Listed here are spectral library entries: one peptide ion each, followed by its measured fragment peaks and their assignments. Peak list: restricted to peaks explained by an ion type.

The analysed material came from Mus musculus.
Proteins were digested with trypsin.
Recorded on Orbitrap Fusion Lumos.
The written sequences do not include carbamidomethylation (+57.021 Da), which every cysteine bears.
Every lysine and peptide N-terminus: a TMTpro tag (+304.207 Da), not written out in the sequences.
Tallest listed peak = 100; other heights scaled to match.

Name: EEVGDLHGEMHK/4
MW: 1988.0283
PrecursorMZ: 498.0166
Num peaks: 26
102.056 12 imm E
104.054 5 imm M
110.072 100 imm H
195.089 5 internal HG
294.695 10 y2++
305.216 20 tag ion
324.133 8 internal HGE
348.188 7 y6+++
360.217 5 y3++
406.268 4 a1
423.199 3 internal GDLH
434.260 35 b1
451.322 54 y1
453.249 11 y5++
455.171 5 internal HGEM
521.777 12 y6++
535.307 10 a2
562.300 3 b8-H2O++
563.302 50 b2
578.313 3 y7++
588.381 13 y2
635.825 7 b9++
664.344 4 y9++
834.414 22 b5
905.492 6 y5
947.506 8 b6
Estimated confidence: 0.99